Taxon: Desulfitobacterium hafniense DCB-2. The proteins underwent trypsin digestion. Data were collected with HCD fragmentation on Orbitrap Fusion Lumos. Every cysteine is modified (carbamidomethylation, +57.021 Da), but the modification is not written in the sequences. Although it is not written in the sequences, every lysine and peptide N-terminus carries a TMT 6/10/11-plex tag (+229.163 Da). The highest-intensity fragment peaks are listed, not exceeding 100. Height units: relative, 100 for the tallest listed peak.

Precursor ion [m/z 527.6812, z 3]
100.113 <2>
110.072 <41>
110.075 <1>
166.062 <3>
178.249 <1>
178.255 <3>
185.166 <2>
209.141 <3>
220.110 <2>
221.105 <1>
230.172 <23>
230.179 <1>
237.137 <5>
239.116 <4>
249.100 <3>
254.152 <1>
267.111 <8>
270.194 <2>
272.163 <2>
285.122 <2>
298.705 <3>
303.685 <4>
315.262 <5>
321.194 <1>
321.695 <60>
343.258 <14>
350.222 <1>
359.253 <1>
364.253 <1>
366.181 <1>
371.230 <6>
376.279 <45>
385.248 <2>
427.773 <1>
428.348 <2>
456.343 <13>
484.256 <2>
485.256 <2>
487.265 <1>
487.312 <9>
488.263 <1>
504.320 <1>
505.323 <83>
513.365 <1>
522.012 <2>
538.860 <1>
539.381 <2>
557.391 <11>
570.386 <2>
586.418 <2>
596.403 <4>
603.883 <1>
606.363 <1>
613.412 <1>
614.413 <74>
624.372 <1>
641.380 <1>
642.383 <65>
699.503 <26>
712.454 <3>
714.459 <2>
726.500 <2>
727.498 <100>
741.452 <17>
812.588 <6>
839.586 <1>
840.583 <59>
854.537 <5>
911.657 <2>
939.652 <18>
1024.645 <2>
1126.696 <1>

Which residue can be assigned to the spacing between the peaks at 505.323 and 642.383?
They sit 137.060 apart, and that matches histidine (H) (residue mass 137.059).

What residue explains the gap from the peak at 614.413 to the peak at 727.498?
Peak-to-peak difference 113.085; matches leucine or isoleucine (L/I), residue mass 113.084.

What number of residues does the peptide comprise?
10 residues in total.

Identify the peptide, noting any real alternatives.
1. LLTGLLVHEK (confidence 0.99)

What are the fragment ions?
* 727.498 = b5
* 505.323 = y2
* 614.413 = b4
* 642.383 = y3
* 321.695 = y3²⁺
* 840.583 = b6
* 376.279 = y1
* 110.072 = imm. H
* 699.503 = a5
* 230.172 = whole tag
* 939.652 = b7
* 741.452 = y4
* 343.258 = b1
* 456.343 = b2
* 557.391 = b3
* 487.312 = y2-H2O
* 267.111 = int HE
* 371.230 = y4²⁺
* 812.588 = a6
* 237.137 = int VH
* 854.537 = y5
* 315.262 = a1
* 596.403 = b4-H2O
* 239.116 = int HE-CO
* 209.141 = int VH-CO
* 249.100 = int HE-H2O
* 911.657 = a7
* 539.381 = b3-H2O
* 272.163 = int LTG
* 385.248 = int LTGL
* 586.418 = a4
* 1024.645 = y7
* 428.348 = a2
* 366.181 = int VHE
* 427.773 = y5²⁺
* 254.152 = int LTG-H2O
* 538.860 = b8²⁺
* 624.372 = y3-H2O
* 350.222 = int LVH
* 359.253 = y1-NH3

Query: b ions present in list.
b1, b2, b3, b4, b5, b6, b7 and b8.

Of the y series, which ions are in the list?
y1, y2, y3, y4, y5 and y7.

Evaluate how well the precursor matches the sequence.
The m/z should be 527.6762 in theory, so the error is +9.5 ppm.